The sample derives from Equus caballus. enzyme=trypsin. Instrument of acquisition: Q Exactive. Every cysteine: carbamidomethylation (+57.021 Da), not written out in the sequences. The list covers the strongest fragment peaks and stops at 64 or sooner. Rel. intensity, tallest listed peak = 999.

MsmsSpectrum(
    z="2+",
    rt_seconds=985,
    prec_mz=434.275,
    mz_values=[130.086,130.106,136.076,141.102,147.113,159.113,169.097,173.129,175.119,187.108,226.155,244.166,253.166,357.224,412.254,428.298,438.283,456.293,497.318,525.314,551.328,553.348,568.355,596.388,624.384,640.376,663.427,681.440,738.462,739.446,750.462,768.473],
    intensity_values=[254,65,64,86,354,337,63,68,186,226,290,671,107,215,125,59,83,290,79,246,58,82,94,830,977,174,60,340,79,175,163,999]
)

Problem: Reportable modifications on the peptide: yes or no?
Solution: No.

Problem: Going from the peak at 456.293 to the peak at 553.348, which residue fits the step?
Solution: The interval measures 97.055 and matches proline (P), residue mass 97.053.

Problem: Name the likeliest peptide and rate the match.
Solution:
1) VSIRPAPK (near certain, 99%)

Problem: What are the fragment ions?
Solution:
mz,ion
147.11,y(1)
244.17,y(2)
412.25,y(4)
568.36,y(5)
681.44,y(6)
768.47,y(7)
187.11,b(2)
456.29,b(4)
553.35,b(5)
624.38,b(6)
130.09,y(1)-17
226.16,y(2)-18
551.33,y(5)-17
750.46,y(7)-18
169.10,b(2)-18
438.28,b(4)-18
159.11,a(2)
428.30,a(4)
596.39,a(6)
357.22,int(SIR)

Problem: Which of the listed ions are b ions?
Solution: b2, b4, b5 and b6.

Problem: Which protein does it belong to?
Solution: Complement C3 (C3, A0A9L0RG95), residues 1438 to 1445.

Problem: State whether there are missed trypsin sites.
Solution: It has none.

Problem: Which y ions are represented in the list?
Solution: y1, y2, y4, y5, y6 and y7.